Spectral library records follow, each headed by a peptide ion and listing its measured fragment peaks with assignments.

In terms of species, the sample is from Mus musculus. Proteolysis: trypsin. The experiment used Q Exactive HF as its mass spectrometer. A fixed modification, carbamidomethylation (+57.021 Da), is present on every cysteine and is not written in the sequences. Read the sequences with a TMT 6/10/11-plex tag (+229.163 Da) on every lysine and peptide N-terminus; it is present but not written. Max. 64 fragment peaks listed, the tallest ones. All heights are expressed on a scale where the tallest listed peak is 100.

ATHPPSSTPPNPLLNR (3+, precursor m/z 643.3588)
110.072	33	H immonium
120.081	13	?
157.098	7	PS-CO internal
158.093	6	y(1)-NH3
167.082	7	PS-H2O internal
167.118	8	PP-CO internal
175.119	23	y(1)
183.150	8	PL-CO internal
185.092	9	PS internal
195.114	14	PP internal
211.145	8	PL internal
212.103	19	PN internal
230.171	71	tag ion
256.163	17	?
270.161	8	b(3)++
272.136	6	y(2)-NH3
273.213	16	a(1)
282.145	13	PPS internal
301.208	41	b(1)
309.156	20	PPN internal
318.688	6	b(4)++
337.151	6	?
351.167	10	?
358.230	12	?
359.213	7	?
369.178	6	PPSS internal
372.245	31	?
374.261	12	a(2)
376.276	20	?
384.245	13	b(2)-H2O
402.256	80	b(2)
410.730	6	b(6)++
422.242	6	PNPL internal
433.298	13	?
434.205	8	?
442.230	8	?
443.319	7	?
452.216	10	?
458.282	9	?
460.770	16	y(8)++
467.294	10	?
471.315	17	?
486.758	6	?
495.290	14	?
511.320	53	a(3)
519.295	7	PPNPL internal
521.304	14	b(3)-H2O
538.312	8	?
539.314	100	b(3)
572.324	7	?
595.354	8	y(5)-NH3
603.403	9	?
612.384	40	y(5)
683.393	7	?
726.427	12	y(6)
772.442	7	?
815.484	20	?
823.480	45	y(7)
903.504	10	y(8)-NH3
920.533	62	y(8)
977.555	6	?
1108.607	8	y(10)
1195.642	12	y(11)
1292.701	14	y(12)
Probability: 0.99

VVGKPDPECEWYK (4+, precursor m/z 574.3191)
102.056	9	E immonium
110.072	7	?
116.017	2	?
119.050	2	?
120.081	5	?
132.081	11	?
133.043	10	C(cam) immonium
136.076	14	Y immonium
159.092	45	W immonium
170.061	4	?
171.077	2	?
175.119	5	?
176.160	3	?
183.150	4	?
188.160	3	?
199.108	3	PE-CO internal
211.144	2	?
213.087	5	PD internal
227.103	6	PE internal
230.171	44	tag ion
248.181	3	?
262.086	2	EC-CO internal
290.080	4	EC internal
296.124	4	?
301.244	9	a(1)
313.243	2	?
329.239	12	b(1)
358.230	2	?
359.249	2	y(1)-NH3
376.276	44	y(1)
387.134	2	PEC internal
407.801	8	?
415.287	2	GK internal
421.797	28	b(4)++
428.307	7	b(2)
457.298	4	?
473.329	2	?
478.838	2	?
485.329	3	b(3)
491.845	3	?
502.355	3	?
514.355	3	VGK internal
527.337	7	?
527.838	100	b(6)++
539.340	47	y(2)
542.349	2	?
626.888	6	?
627.376	4	?
640.885	13	b(8)++
671.393	3	?
675.397	4	?
685.459	3	?
688.471	2	?
706.904	3	?
720.900	2	b(9)++
725.421	14	y(3)
728.361	3	?
771.425	3	?
785.423	3	b(10)++
786.421	5	?
854.462	3	y(4)
896.538	3	?
897.543	8	?
899.549	6	?
Probability: 0.99

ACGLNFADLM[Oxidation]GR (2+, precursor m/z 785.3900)
101.072	5	?
102.056	10	?
110.072	13	?
112.087	8	R-NH3 immonium
116.071	5	?
120.081	22	F immonium
136.076	7	?
155.082	5	?
158.093	14	y(1)-NH3
169.097	7	?
171.077	10	?
173.150	6	?
175.119	23	y(1)
176.160	7	?
185.092	5	?
186.154	5	?
188.160	10	?
215.114	6	y(2)-NH3
227.103	8	?
230.171	100	tag ion
232.141	11	y(2)
255.097	5	?
273.213	15	a(1)
298.152	6	?
300.120	12	?
301.208	16	b(1)
317.203	7	?
358.183	5	?
376.276	23	?
409.227	4	?
428.262	43	y(4)-CH4SO
429.304	5	?
433.245	5	a(2)
446.731	5	?
461.240	8	b(2)
473.330	10	?
489.361	5	?
517.299	8	?
518.261	13	b(3)
519.282	4	?
555.372	6	?
581.297	12	?
603.349	10	a(4)
616.316	10	?
631.345	13	b(4)
632.365	4	?
667.353	11	?
718.352	6	?
745.388	25	b(5)
753.391	28	precursor-CH4SO++
815.426	9	?
864.462	8	a(6)
875.436	4	b(6)-NH3
879.426	12	?
892.457	9	b(6)
945.510	5	?
963.497	5	b(7)
1045.544	5	y(10)-CH4SO
1078.521	27	b(8)
1205.579	7	y(11)-CH4SO
1347.655	5	?
1348.651	14	?
1350.665	9	?
1351.662	10	?
Probability: 0.99

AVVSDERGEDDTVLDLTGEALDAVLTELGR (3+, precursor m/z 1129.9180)
112.087	6	R-NH3 immonium
115.087	6	?
158.093	11	y(1)-NH3
175.119	27	y(1)
187.072	10	GE internal
201.124	6	TV internal
215.114	6	y(2)-NH3
229.119	7	LD internal
230.171	56	tag ion
231.098	8	TE internal
232.141	8	y(2)
273.213	23	a(1)
300.156	9	ALD internal
301.208	58	b(1)
328.198	8	y(3)-NH3
345.225	29	y(3)
372.281	12	a(2)
400.277	46	b(2)
474.268	7	y(4)
493.777	8	b(7)++
499.345	25	b(3)
575.315	13	y(5)
586.376	13	b(4)
586.811	7	b(9)++
587.239	13	?
644.324	45	b(10)++
653.331	7	?
688.399	19	y(6)
701.404	92	b(5)
701.838	76	b(11)++
702.269	17	?
730.351	8	?
752.362	18	b(12)++
787.470	12	y(7)
787.900	14	?
801.896	18	b(13)++
830.446	15	b(6)
858.509	93	y(8)
858.937	12	?
906.942	7	b(15)-H2O++
915.952	100	b(15)++
969.520	10	b(7)-NH3
972.493	11	b(16)++
973.533	23	y(9)
1014.010	6	b(17)-H2O++
1023.016	7	b(17)++
1086.617	16	y(10)
1102.048	6	?
1116.050	10	b(19)++
1151.568	8	b(20)++
1157.657	26	y(11)
1245.537	8	?
1247.543	6	?
1265.627	11	b(22)++
1286.694	6	y(12)
1343.722	23	y(13)
1345.173	6	?
1402.666	10	b(11)
1444.765	18	y(14)
1557.858	23	y(15)
1616.813	7	?
1673.792	6	?
1675.769	7	?
1987.065	7	?
Probability: 0.99

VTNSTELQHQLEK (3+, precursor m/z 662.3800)
101.072	13	Q immonium
102.055	10	E immonium
110.072	100	H immonium
136.076	5	?
155.093	8	?
173.150	9	?
175.119	16	?
176.160	8	?
183.149	5	?
186.153	5	?
188.160	5	?
197.129	5	?
221.104	10	?
230.171	79	tag ion
249.099	14	?
266.125	17	QH internal
273.213	5	?
289.208	7	?
301.245	11	a(1)
317.203	11	?
329.239	16	b(1)
331.218	5	?
348.698	9	?
376.276	45	y(1)
424.745	10	?
430.287	8	b(2)
433.298	13	?
442.264	6	y(5)++
460.260	5	?
471.278	13	?
505.320	33	y(2)
542.352	13	?
544.329	14	b(3)
553.321	8	?
570.346	19	?
603.367	6	a(4)
613.352	5	b(4)-H2O
618.403	67	y(3)
631.369	15	b(4)
636.360	10	?
704.417	7	a(5)
714.402	9	b(5)-H2O
728.453	8	y(4)-H2O
729.440	14	y(4)-NH3
732.410	18	b(5)
735.428	9	?
744.408	5	?
746.463	26	y(4)
833.459	17	a(6)
843.442	6	b(6)-H2O
848.498	5	?
860.445	6	?
861.454	72	b(6)
882.454	6	?
883.528	10	y(5)
890.445	6	?
945.562	8	?
946.446	5	?
946.548	5	a(7)
974.539	25	b(7)
991.565	7	?
1074.598	5	a(8)
1102.597	25	b(8)
1168.628	5	?
Probability: 0.90

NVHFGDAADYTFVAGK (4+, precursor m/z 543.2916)
103.055	7	?
107.050	3	?
110.072	14	H immonium
119.050	2	?
120.081	100	F immonium
136.076	30	Y immonium
143.118	3	?
173.150	2	?
219.149	5	FV-CO internal
221.129	3	?
230.082	3	?
230.171	14	tag ion
244.093	2	GDA internal
247.108	3	?
247.145	2	FV internal
251.103	4	?
258.109	2	DAA internal
276.677	8	?
290.674	22	b(3)++
315.131	2	GDAA internal
320.125	6	FGD internal
344.213	9	b(1)
362.135	3	?
364.209	9	b(4)++
376.276	12	y(1)
391.160	2	FGDA internal
392.719	9	b(5)++
401.233	2	?
415.287	8	a(2)
430.158	2	?
432.296	2	?
433.298	58	y(2)
443.282	27	b(2)
449.730	3	?
450.233	71	b(6)++
457.184	2	HFGD internal
471.754	7	?
476.745	2	b(7)-H2O++
485.752	41	b(7)++
498.267	2	?
503.331	3	?
504.335	65	y(3)
507.274	2	?
521.271	16	b(8)++
552.347	8	a(3)
569.778	4	b(9)-H2O++
577.228	3	?
578.280	3	?
578.784	78	b(9)++
579.333	2	?
580.342	37	b(3)
603.404	13	y(4)
646.318	4	?
660.315	3	b(10)++
699.417	2	a(4)
701.835	9	b(11)-H2O++
714.287	2	?
727.411	8	b(4)
750.473	2	y(5)
784.431	2	b(5)
899.460	7	b(6)
970.494	4	b(7)
1041.538	2	b(8)
1156.562	5	b(9)
Probability: 0.99